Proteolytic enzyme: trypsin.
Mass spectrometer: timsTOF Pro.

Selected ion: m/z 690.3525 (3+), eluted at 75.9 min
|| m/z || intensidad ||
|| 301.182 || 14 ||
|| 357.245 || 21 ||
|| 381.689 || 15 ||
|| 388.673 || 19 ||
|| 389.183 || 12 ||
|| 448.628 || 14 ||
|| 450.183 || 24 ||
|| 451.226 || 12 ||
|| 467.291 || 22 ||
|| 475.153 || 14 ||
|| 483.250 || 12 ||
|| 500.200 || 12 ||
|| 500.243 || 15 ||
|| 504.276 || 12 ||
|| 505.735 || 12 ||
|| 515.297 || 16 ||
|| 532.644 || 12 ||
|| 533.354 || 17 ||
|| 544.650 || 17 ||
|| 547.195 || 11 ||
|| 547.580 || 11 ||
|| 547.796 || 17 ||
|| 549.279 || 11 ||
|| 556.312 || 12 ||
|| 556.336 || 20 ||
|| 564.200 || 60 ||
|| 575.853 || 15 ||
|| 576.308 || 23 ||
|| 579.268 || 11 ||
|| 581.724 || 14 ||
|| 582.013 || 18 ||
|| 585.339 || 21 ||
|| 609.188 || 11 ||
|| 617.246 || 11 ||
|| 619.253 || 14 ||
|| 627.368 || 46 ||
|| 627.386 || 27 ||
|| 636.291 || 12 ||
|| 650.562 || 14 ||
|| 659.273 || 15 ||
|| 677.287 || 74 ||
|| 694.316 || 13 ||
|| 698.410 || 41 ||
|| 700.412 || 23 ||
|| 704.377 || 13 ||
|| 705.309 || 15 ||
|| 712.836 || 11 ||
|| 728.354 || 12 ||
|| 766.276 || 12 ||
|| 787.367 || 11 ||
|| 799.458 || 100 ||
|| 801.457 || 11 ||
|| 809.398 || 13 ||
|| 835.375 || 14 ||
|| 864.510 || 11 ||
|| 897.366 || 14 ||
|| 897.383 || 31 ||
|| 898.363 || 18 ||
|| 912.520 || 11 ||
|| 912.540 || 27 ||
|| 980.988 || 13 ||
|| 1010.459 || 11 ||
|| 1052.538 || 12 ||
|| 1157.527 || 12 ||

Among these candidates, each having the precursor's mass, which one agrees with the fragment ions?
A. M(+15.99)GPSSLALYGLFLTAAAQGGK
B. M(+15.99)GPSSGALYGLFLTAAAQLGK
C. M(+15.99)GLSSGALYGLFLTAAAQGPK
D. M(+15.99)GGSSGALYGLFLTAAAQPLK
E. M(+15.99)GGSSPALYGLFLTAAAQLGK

D, peptide M(+15.99)GGSSGALYGLFLTAAAQPLK. Matched b and y fragment ions: 0 for A, 0 for B, 1 for C, 11 for D and 0 for E.

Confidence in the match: almost certain
Assigned peaks: 357.245 y3 | 467.291 y4-H2O | 475.153 b6-H2O | 500.200 b7-CH4SO | 556.336 y5 | 564.200 b7 | 627.386 y6 | 659.273 b8-H2O | 677.287 b8 | 698.410 y7 | 799.458 y8 | 897.383 b10 | 912.540 y9 | 1010.459 b11 | 1157.527 b12